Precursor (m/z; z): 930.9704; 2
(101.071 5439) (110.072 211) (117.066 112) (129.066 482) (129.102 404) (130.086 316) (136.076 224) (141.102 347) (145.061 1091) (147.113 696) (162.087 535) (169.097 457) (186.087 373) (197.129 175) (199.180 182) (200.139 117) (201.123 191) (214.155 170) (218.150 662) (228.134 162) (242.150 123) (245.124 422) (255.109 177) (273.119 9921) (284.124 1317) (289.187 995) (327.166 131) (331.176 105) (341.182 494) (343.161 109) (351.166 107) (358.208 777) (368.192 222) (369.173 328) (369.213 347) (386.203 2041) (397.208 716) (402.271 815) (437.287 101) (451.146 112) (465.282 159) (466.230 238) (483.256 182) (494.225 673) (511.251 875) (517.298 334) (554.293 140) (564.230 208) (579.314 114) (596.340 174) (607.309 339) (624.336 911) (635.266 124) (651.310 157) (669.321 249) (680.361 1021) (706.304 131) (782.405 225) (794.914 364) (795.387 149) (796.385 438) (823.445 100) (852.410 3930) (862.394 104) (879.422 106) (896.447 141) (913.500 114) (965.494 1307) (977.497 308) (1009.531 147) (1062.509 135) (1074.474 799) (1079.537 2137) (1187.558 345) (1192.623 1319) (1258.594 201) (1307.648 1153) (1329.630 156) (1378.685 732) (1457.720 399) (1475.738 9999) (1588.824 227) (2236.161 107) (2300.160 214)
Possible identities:
#1 SGQLPADLNIGDYDIAAK | 99%
Elemental formula: C81H129N21O29; Calculated monoisotopic mass: 1859.9265 Da; Error: -0.1 ppm; Bonds covered: 16 of 17
Interpreted peaks:
  1475.738 y14
  273.119 b3
  101.071 imm(Q)
  852.410 y8
  1079.537 y10
  386.203 b4
  1192.623 y11
  284.124 int PAD
  965.494 y9
  1307.648 y12
  145.061 b2
  680.361 y6
  289.187 y3
  624.336 int PADLNI
  511.251 int PADLN
  402.271 y4
  358.208 a4
  1378.685 y13
  397.208 int LPAD
  147.113 y1
  218.150 y2
  169.097 int PA
  245.124 a3
  129.102 y1-18
  1457.720 y14-18
  186.087 int GQ
  794.914 y15(2+)
  141.102 int PA-28
  517.298 y5
  369.173 b4-17
  130.086 y1-17
  669.321 b7
  466.230 b5-17
  1588.824 y15
  782.405 b8
  136.076 imm(Y)
  368.192 b4-18
  201.123 y2-17
  483.256 b5
  255.109 b3-18
  214.155 int QL-28
  228.134 int LN
  651.310 b7-18
  795.387 y7
  1009.531 b10
  896.447 b9
  554.293 b6
  1062.509 y10-17
  242.150 int QL
  200.139 y2-18
  451.146 int GDYD
  117.066 a2
  343.161 int DLN
  879.422 b9-17

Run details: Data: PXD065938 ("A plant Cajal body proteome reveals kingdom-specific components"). The sample material stems from Nicotiana benthamiana. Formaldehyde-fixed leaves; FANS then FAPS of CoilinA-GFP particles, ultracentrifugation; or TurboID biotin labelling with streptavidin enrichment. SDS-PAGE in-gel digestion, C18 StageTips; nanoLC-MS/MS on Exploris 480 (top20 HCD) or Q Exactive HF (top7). The sample: material: leaf; extract: streptavidin-enriched biotinylated proteins; treatment: biotin labelling; method: Q Exactive HF, top7; pooled peak list. Proteolysis was carried out with trypsin. Peaks come from MaxQuant's processed lists, in which most multiply charged fragments are given as 1+.